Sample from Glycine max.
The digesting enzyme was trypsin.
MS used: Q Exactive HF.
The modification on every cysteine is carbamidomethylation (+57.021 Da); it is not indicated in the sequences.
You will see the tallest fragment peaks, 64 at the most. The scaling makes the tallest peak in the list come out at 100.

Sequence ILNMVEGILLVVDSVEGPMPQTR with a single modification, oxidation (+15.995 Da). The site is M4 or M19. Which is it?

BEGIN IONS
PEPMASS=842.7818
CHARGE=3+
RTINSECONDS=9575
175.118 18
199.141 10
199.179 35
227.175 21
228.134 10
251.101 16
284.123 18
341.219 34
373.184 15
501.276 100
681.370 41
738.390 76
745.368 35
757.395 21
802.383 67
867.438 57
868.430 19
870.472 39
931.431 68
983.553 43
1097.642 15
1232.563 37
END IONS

Result: site M19, ILNMVEGILLVVDSVEGPM[Oxidation]PQTR. The signal assigned to y7 at 802.383, y8 at 931.431 and b9 at 983.553 is compatible with M19 and not with M4.

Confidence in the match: 99%
Matched peaks:
501.276	y4
738.390	y7-CH4SO
931.431	y8
802.383	y7
983.553	b9
681.370	y6-CH4SO
870.472	b8
1232.563	y11
745.368	y6
199.179	a2
341.219	b3
757.395	b7
227.175	b2
175.118	y1
284.123	int(EGP)
373.184	y6++
228.134	int(LN)